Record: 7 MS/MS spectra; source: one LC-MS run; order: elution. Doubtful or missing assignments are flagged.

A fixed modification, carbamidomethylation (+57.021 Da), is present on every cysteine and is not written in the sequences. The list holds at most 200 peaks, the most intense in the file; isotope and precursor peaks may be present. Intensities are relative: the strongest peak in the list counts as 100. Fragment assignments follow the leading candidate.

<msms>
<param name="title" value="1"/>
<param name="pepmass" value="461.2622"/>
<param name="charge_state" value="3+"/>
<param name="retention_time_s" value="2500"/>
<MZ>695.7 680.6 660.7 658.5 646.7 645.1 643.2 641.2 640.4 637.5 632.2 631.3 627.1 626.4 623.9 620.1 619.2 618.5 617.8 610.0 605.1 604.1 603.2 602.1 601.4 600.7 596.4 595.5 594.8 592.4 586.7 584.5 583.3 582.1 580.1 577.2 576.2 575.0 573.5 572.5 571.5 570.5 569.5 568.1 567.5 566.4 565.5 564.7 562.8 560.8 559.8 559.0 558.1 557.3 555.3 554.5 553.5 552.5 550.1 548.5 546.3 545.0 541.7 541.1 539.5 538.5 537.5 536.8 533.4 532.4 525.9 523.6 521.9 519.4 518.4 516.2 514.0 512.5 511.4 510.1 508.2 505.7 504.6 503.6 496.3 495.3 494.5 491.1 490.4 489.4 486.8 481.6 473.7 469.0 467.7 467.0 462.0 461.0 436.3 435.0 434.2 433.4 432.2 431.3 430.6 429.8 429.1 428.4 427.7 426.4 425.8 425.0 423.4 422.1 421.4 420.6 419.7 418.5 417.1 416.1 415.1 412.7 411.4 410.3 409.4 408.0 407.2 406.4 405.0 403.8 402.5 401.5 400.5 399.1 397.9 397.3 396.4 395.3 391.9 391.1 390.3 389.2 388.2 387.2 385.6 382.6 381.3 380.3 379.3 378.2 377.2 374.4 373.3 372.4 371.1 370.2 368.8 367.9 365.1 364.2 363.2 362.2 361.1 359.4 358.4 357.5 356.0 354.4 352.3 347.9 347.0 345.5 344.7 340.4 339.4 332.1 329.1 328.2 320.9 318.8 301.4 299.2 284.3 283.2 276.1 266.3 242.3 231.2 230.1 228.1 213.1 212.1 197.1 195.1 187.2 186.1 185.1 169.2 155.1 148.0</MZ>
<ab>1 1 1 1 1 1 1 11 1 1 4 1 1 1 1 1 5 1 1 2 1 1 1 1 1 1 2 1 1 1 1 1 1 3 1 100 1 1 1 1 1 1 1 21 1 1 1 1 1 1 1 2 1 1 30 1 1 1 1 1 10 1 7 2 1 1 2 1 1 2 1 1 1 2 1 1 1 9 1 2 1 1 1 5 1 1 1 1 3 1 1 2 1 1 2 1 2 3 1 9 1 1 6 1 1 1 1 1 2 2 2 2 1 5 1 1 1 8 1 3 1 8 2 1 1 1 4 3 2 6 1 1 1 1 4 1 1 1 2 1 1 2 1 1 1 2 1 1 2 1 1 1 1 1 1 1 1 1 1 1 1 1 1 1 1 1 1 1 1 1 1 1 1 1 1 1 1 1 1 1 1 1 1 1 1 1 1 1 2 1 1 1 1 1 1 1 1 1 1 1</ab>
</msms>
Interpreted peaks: -
Assignment: unassigned

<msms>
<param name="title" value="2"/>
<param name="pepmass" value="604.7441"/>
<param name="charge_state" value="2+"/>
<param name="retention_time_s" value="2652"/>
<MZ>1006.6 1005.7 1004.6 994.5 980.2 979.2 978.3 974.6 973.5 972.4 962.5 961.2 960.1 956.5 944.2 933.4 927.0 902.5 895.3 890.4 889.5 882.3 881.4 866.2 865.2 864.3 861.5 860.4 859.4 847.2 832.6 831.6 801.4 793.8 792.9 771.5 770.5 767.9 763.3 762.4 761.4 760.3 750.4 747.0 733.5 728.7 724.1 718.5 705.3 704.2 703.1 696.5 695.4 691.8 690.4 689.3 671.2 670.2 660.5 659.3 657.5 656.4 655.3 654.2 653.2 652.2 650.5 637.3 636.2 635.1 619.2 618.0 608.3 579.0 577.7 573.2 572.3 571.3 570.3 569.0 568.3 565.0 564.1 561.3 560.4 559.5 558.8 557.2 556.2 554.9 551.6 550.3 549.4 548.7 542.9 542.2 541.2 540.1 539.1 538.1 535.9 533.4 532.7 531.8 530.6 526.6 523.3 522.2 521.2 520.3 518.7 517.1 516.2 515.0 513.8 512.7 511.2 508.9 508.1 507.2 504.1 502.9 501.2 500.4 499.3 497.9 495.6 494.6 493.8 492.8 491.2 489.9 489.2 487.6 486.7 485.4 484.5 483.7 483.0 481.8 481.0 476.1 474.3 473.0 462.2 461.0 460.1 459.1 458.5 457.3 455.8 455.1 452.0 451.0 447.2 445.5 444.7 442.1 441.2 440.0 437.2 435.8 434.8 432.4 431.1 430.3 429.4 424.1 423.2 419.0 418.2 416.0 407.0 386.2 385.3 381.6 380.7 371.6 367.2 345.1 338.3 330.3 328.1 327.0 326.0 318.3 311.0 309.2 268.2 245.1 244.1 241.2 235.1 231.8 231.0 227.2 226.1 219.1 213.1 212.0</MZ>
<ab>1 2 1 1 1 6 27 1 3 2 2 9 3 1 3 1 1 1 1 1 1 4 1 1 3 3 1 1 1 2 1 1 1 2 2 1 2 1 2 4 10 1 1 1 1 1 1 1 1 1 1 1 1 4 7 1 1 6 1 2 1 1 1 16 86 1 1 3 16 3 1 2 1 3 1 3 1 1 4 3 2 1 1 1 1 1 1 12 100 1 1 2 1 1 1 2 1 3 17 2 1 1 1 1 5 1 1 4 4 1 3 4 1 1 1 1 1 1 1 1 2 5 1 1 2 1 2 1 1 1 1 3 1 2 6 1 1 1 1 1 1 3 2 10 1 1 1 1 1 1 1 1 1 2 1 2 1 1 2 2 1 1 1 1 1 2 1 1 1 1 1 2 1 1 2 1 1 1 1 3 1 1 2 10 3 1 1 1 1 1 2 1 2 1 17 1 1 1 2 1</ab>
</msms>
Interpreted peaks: -
Assignment: not identified

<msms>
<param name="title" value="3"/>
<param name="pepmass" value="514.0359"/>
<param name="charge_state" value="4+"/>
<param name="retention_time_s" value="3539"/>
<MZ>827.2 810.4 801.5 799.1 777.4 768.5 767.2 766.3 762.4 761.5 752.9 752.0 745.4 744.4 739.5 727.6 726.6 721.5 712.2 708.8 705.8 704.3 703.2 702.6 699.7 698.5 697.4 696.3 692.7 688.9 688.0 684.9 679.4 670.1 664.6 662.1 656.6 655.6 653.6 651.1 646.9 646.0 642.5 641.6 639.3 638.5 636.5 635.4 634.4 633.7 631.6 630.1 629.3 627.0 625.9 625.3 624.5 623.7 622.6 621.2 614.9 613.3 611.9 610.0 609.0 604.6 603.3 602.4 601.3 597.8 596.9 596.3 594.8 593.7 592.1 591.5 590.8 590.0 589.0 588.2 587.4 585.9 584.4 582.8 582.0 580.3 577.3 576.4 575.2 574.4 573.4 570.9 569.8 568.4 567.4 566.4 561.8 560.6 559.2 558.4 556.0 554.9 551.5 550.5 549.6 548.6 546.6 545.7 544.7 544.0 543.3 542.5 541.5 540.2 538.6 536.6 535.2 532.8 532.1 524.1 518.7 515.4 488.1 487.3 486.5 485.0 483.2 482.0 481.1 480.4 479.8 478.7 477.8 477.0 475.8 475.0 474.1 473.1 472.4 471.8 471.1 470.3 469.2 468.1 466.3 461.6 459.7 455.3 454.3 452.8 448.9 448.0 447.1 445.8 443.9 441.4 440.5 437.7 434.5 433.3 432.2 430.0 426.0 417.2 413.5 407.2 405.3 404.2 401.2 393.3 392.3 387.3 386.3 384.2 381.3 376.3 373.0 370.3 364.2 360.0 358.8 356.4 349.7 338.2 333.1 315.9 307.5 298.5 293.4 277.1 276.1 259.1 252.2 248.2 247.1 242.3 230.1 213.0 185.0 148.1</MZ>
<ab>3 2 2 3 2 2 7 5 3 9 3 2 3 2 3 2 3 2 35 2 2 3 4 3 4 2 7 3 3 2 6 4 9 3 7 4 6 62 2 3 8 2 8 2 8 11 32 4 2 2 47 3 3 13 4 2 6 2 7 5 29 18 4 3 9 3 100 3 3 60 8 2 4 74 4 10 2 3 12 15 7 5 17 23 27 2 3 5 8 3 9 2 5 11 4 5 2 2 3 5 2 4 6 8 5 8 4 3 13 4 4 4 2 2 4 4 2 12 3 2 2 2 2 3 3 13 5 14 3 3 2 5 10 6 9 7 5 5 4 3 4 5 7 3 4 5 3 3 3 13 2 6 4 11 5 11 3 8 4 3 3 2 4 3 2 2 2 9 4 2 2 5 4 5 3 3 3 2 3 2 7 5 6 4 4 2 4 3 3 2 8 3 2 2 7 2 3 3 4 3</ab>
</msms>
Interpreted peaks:
ion	m/z
b16 3+ or a6	603.3
y16 3+	593.7
y11 2+	655.6
y12 2+	712.2
b17 3+	636.5
b6-H2O or b11-H2O 2+	613.3
y5	584.4
b4	404.2
y13 2+	761.5
b2	276.1
b3	333.1
b4 isotope	405.3
Assignment: CDGAKVISQRKILTVHVE
Reliability: 0.98

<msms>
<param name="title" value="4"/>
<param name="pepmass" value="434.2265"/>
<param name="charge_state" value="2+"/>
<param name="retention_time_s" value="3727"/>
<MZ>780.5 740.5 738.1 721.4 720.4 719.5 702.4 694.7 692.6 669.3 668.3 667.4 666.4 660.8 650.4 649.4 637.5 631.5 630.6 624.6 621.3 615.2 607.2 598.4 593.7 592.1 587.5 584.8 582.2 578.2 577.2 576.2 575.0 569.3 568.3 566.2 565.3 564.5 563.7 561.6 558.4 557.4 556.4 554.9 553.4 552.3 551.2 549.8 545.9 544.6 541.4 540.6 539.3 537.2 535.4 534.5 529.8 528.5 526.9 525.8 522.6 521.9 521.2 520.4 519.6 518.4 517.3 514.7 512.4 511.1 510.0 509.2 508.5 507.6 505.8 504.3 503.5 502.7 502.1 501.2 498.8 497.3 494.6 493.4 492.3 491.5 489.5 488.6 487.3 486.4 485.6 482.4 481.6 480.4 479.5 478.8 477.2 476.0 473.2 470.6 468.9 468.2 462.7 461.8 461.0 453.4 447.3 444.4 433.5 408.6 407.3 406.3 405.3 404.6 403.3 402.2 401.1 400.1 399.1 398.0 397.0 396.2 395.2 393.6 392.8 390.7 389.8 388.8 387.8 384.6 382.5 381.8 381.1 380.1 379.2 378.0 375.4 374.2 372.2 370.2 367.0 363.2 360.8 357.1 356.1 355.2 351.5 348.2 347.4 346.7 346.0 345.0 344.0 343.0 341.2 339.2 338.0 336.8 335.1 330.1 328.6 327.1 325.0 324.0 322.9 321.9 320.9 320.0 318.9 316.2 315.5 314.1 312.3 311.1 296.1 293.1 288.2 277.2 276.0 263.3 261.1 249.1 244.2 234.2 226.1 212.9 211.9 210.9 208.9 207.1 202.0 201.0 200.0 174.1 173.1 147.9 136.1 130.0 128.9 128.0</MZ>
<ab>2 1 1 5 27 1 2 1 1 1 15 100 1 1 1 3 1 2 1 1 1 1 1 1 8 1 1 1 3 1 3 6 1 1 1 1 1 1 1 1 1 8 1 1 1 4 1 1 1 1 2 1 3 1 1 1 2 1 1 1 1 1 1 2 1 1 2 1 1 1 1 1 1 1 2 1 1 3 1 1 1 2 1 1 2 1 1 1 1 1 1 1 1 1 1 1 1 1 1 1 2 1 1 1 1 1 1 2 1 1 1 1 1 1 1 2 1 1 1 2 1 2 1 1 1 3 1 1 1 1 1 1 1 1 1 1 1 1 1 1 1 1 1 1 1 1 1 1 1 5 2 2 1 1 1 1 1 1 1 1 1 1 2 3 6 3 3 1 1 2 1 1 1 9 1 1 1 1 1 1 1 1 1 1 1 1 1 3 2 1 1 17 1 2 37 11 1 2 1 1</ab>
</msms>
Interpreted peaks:
ion	m/z
y5	667.4
a2	173.1
b6	720.4
b2	201.0
y5 isotope	668.3
y1	147.9
y2	311.1
b5	557.4
b6 isotope	721.4
y4	552.3
y5-H2O	649.4
y6 2+	390.7
b5-H2O	539.3
b4	444.4
y4 isotope	553.4
b5 isotope	558.4
y5-H2O isotope	650.4
Assignment: SLDKLYE
Reliability: 0.90

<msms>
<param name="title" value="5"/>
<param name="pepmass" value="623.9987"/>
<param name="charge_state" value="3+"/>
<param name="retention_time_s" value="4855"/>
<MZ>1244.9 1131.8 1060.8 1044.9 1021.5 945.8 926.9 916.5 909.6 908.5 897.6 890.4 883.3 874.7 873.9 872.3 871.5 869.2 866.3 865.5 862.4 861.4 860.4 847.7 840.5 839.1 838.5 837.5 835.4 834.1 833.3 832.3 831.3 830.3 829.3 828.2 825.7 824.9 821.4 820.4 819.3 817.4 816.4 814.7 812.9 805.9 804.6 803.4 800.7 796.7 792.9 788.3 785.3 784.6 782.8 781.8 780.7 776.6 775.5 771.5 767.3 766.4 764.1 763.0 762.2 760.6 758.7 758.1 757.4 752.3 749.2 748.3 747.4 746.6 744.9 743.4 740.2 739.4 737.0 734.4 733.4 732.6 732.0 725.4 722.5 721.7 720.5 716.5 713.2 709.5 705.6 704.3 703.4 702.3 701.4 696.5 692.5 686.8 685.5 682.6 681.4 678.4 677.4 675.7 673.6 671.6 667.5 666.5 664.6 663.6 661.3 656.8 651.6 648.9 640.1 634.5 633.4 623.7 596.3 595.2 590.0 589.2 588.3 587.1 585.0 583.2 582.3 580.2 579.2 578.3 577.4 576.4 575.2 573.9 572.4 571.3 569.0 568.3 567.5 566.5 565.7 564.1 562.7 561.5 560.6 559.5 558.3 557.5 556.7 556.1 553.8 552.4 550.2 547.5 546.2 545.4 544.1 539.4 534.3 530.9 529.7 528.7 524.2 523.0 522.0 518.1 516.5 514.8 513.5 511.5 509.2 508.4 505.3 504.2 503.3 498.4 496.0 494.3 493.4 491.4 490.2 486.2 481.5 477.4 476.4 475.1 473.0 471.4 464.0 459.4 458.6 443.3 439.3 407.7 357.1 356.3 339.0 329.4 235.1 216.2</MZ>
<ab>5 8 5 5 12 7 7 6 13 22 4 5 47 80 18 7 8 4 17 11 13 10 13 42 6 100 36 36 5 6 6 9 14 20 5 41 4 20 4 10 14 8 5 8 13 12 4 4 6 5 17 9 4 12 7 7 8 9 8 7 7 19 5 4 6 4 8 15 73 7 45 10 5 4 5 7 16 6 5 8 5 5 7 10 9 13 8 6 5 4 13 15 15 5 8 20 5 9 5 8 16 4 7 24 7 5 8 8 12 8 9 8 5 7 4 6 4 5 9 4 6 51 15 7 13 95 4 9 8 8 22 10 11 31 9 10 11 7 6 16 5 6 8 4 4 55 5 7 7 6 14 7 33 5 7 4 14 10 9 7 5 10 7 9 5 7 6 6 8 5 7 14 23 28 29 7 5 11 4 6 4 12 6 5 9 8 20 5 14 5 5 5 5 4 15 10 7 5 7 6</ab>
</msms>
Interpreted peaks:
ion	m/z
b17 3+	589.2
b17 2+	883.3
y14 2+	749.2
b16 2+	847.7
y16 2+	828.2
y8	837.5
y13 2+	675.7
y9	908.5
y6	681.4
b7-H2O	703.4
b4-NH3	357.1
y9 isotope	909.6
y15 2+	784.6
y10	1021.5
y17 2+	871.5
Assignment: QSSAFLSKLAGVRNAYAS
Reliability: 0.99

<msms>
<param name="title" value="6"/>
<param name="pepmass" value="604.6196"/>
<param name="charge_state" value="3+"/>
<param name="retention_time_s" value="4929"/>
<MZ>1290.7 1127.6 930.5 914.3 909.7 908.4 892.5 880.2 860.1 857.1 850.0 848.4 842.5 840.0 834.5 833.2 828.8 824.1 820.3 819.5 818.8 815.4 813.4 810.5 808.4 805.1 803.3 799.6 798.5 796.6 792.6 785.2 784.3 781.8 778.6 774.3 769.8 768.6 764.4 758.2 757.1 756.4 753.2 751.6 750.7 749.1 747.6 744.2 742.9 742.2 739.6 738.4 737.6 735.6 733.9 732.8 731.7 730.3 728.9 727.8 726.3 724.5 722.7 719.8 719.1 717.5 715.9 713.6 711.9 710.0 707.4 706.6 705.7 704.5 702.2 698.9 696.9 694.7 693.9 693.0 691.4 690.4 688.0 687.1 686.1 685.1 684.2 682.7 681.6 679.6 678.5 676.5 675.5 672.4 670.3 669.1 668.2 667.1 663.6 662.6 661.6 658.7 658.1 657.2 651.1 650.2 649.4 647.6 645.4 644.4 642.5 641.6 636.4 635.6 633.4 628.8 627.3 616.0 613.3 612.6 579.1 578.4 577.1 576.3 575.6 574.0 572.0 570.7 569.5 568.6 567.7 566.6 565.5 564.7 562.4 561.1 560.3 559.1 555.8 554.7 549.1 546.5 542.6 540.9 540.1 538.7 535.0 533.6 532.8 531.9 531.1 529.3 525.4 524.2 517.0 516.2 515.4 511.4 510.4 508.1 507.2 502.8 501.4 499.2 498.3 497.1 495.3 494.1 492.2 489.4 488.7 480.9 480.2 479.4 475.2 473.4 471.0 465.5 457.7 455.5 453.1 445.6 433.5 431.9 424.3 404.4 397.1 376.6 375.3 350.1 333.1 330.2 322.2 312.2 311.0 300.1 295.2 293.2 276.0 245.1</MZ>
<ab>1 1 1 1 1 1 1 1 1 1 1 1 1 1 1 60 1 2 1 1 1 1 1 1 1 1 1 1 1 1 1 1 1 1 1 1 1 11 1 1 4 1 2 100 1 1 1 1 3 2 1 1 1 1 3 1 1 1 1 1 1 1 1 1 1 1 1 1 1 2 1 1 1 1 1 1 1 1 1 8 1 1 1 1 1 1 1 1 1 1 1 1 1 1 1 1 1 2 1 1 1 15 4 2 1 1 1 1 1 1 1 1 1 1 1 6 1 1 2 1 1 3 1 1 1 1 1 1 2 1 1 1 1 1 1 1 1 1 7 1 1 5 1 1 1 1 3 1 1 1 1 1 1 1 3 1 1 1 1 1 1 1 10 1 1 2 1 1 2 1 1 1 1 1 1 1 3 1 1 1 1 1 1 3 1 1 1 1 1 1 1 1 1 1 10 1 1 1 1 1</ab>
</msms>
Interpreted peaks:
ion	m/z
b13 2+	751.6
b14 2+	833.2
b12 2+	658.7
b13 3+	501.4
y2	311.0
b14 3+	555.8
b10 2+	535.0
b11 2+	578.4
b11-H2O 2+	569.5
Assignment: DMKKPQVGIASCWYE
Reliability: 0.90

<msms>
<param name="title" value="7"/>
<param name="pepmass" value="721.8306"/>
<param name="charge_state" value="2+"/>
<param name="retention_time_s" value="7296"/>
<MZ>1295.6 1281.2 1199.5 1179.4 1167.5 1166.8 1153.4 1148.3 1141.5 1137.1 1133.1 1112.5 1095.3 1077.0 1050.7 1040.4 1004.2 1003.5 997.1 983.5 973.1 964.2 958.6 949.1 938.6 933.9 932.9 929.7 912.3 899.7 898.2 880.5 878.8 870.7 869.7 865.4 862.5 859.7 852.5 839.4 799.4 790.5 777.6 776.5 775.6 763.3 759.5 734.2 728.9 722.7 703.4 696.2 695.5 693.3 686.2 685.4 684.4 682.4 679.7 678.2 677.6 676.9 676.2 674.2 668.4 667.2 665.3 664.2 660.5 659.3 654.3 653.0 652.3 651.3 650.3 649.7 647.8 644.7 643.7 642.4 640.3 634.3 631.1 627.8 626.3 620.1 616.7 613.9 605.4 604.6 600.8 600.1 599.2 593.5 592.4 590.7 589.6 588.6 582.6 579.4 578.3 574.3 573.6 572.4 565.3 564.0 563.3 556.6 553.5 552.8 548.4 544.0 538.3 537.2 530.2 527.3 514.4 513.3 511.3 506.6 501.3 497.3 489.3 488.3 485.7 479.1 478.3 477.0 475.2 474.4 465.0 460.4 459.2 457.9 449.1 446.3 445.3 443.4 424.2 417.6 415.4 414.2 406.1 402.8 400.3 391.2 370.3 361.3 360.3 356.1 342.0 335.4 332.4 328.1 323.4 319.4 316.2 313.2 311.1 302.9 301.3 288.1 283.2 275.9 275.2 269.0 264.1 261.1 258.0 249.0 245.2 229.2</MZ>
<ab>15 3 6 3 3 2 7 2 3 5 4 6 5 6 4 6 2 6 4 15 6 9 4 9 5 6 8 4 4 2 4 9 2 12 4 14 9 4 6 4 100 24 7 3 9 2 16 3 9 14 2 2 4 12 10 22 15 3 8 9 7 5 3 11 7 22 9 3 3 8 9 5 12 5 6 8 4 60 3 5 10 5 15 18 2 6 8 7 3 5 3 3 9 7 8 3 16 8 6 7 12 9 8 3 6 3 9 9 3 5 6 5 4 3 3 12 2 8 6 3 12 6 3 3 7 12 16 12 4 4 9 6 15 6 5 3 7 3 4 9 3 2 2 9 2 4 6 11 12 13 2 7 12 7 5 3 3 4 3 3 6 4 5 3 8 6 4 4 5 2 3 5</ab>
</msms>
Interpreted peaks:
ion	m/z
y6	799.4
b7	759.5
b11	1295.6
y5	684.4
y8	983.5
a8	862.5
b5-H2O	513.3
b9	1003.5
b5-H2O isotope	514.4
Assignment: SCIVALDMIEYE
Reliability: 0.90

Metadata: Sample species: Schizosaccharomyces pombe OY26. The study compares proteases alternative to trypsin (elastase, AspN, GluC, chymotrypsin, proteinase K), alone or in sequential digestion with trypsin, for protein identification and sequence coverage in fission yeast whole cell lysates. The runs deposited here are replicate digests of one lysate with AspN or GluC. Conditions of this sample: strain: oy26; material: whole cell lysate; extract: in-gel digest with GluC. Protease for the digest: Glu-C. Fragmentation by CID; spectra measured on LTQ Orbitrap Elite. Fragment tolerance: 0.5 m/z.